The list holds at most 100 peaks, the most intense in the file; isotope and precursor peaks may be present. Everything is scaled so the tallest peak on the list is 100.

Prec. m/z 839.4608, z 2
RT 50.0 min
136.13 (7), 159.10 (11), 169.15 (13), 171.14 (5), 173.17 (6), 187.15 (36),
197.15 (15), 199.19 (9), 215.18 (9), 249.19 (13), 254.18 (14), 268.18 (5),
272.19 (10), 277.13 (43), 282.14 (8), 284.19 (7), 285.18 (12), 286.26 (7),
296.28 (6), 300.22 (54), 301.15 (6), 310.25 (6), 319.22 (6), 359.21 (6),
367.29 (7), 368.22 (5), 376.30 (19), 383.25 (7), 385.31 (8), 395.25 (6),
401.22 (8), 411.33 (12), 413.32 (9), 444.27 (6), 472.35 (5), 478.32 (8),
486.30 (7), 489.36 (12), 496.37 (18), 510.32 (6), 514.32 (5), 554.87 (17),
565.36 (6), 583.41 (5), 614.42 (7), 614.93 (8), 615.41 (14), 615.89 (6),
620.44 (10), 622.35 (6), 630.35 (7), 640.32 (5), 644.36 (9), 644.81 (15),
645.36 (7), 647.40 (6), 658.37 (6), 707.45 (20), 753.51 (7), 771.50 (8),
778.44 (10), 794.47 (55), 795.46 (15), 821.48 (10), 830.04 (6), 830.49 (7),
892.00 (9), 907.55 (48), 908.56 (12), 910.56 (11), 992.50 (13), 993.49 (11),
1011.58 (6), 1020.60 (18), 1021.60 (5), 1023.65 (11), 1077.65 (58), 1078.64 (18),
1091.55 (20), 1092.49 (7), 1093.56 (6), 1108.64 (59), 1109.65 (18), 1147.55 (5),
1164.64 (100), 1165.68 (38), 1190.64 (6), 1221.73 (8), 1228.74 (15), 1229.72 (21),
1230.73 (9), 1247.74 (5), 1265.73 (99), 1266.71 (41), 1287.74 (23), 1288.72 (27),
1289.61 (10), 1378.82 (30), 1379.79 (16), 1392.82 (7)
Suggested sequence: EGILTSGLISSMLGTAK (prob. 99%)
Error: +3.1 ppm | Bonds covered: 13 of 16 | Observed mass: 1676.907 Da | Residues whose order the peaks leave open: E1-G2, T15-K17
Annotation: 159.10 [a2+]; 169.15 [b2-H2O+]; 187.15 [b2+]; 272.19 [a3+]; 282.14 [b3-H2O+]; 300.22 [b3+]; 319.22 [y3+]; 359.21 [y4-NH3+]; 376.30 [y4+]; 385.31 [a4+]; 395.25 [b4-H2O+]; 413.32 [b4+]; 472.35 [y5-NH3+]; 486.30 [a5+]; 489.36 [y5+]; 496.37 [b5-H2O+]; 514.32 [b5+]; 583.41 [b6-H2O+]; 620.44 [y6+]; 630.35 [a7+]; 640.32 [b7-H2O+]; 658.37 [b7+]; 707.45 [y7+]; 753.51 [b8-H2O+]; 771.50 [b8+]; 794.47 [y8+]; 795.46 [y8+ iso1]; 830.49 [parent-H2O++]; 907.55 [y9+]; 908.56 [y9+ iso1]; 1020.60 [y10+]; 1021.60 [y10+ iso1]; 1077.65 [y11+]; 1078.64 [y11+ iso1]; 1164.64 [y12+]; 1165.68 [y12+ iso1]; 1247.74 [y13-H2O+]; 1265.73 [y13+]; 1266.71 [y13+ iso1]; 1378.82 [y14+]; 1379.79 [y14+ iso1]

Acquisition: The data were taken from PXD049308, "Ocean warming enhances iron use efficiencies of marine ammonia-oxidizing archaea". The sample was taken from Nitrosopumilus maritimus SCM1. Conditions of this sample: strain: SCM1; material: whole cells; medium: trace metal clean medium with 1 mM ammonia. Proteins were subjected to digestion with trypsin. The mass spectrometer was Orbitrap Fusion. Expect fragment mass errors of up to 0.5 m/z.